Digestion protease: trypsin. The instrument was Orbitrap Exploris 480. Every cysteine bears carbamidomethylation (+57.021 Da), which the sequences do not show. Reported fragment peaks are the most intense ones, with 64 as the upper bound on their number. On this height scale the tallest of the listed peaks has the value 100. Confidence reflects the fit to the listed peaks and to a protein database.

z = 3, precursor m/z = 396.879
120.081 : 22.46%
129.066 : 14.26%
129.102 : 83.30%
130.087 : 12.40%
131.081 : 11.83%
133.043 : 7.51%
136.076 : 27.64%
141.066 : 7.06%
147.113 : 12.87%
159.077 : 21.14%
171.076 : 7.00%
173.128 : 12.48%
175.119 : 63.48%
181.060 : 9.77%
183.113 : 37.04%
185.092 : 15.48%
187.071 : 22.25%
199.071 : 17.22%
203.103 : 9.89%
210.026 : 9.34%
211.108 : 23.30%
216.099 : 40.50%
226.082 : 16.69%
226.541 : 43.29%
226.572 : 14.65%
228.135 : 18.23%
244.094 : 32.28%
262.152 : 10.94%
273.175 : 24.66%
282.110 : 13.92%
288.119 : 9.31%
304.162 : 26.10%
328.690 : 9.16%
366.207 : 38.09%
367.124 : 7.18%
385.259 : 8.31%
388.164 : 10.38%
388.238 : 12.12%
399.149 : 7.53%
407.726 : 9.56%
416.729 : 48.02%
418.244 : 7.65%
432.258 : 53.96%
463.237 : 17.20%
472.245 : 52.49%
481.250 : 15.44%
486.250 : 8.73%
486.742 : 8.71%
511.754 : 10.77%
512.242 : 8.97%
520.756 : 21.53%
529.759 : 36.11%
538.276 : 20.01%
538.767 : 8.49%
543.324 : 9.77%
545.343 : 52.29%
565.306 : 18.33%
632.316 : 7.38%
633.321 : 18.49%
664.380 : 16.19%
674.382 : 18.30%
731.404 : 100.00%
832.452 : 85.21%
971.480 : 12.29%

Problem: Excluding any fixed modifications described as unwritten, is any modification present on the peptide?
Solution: No, none.

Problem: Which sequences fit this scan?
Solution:
1. LNETGEIKER - very high

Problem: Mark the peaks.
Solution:
m/z 175.12: y1+
m/z 304.16: y2+
m/z 432.26: y3+
m/z 545.34: y4+
m/z 273.18: y4++
m/z 674.38: y5+
m/z 731.40: y6+
m/z 366.21: y6++
m/z 832.45: y7+
m/z 416.73: y7++
m/z 481.25: y8++
m/z 538.28: y9++
m/z 228.14: b2+
m/z 328.69: y5-H2O++
m/z 407.73: y7-H2O++
m/z 472.25: y8-H2O++
m/z 529.76: y9-NH3++
m/z 211.11: b2-NH3+
m/z 131.08: int. TG-CO
m/z 141.07: int. TG-H2O
m/z 159.08: int. TG
m/z 187.07: int. GE
m/z 216.10: int. NE-CO
m/z 226.08: int. NE-H2O
m/z 244.09: int. NE
m/z 288.12: int. ETG